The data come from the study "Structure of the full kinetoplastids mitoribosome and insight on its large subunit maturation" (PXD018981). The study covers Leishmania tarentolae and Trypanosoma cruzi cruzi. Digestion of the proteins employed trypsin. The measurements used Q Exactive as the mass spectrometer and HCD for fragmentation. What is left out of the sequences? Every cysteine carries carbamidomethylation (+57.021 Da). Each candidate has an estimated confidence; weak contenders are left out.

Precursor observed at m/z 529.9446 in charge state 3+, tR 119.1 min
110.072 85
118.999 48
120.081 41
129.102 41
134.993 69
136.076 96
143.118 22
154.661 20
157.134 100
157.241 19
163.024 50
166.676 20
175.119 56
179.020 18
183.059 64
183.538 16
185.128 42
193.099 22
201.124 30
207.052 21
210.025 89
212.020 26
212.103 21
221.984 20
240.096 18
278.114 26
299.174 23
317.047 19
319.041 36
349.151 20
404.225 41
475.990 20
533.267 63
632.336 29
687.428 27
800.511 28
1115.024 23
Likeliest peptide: LANMLADLNVETQR
Confidence: 90%
Molecular formula: C66H114N20O23S
Monoisotopic mass: 1586.8086 Da
Precursor mass error: +2.1 ppm
Bond coverage: 6 of 13
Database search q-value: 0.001
Protein match: Kinteoplast poly(A) polymerase complex 1 subunit (LtaPh_3228700, A0A640KPE5)
Order not shown by the fragments: L1-A2, M4-N9, T12-Q13
Identified fragments:
110.072 85 ?
118.999 48 ?
120.081 41 ?
129.102 41 ?
134.993 69 ?
136.076 96 ?
143.118 22 ?
154.661 20 ?
157.134 100 a2
157.241 19 ?
163.024 50 ?
166.676 20 ?
175.119 56 y1
179.020 18 ?
183.059 64 ?
183.538 16 ?
185.128 42 b2
193.099 22 ?
201.124 30 ?
207.052 21 ?
210.025 89 ?
212.020 26 ?
212.103 21 ?
221.984 20 ?
240.096 18 ?
278.114 26 ?
299.174 23 b3
317.047 19 ?
319.041 36 ?
349.151 20 ?
404.225 41 y3
475.990 20 ?
533.267 63 y4
632.336 29 y5
687.428 27 ?
800.511 28 ?
1115.024 23 ?